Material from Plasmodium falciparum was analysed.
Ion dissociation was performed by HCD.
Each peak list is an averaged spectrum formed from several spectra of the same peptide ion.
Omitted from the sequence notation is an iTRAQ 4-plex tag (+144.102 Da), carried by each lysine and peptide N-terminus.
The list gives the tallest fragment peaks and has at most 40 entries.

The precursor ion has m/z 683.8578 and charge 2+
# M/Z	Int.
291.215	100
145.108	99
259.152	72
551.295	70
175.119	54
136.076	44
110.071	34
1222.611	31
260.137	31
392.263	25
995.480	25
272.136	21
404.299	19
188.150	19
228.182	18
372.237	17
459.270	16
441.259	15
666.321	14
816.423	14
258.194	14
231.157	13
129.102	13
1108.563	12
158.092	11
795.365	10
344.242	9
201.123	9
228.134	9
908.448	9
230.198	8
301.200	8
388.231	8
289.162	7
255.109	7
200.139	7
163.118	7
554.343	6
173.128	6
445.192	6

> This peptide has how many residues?
The peptide has 10 residues.

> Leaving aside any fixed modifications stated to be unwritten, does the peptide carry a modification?
The answer is no.

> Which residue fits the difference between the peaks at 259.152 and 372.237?
Observed 113.085, residue mass 113.084, matched to leucine or isoleucine (L/I).

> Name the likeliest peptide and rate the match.
NISLEDYVNR, 0.99

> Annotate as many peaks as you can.
145.108 whole tag, 259.152 b(1), 551.295 y(4), 175.119 y(1), 136.076 immonium Y, 995.480 y(8), 272.136 y(2)-17, 372.237 b(2), 459.270 b(3), 441.259 b(3)-18, 666.321 y(5), 816.423 b(6), 231.157 a(1), 1108.563 y(9), 158.092 y(1)-17, 795.365 y(6), 344.242 a(2), 201.123 IS internal, 908.448 y(7), 388.231 y(3), 289.162 y(2), 554.343 b(4)-18, 173.128 IS-28 internal, 445.192 SLED internal

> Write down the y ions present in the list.
y1, y2, y3, y4, y5, y6, y7, y8 and y9.

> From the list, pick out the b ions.
b1, b2, b3 and b6.

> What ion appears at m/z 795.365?
The ion at m/z 795.365 is y(6), corresponding to the last 6 residues (EDYVNR), charge 1+.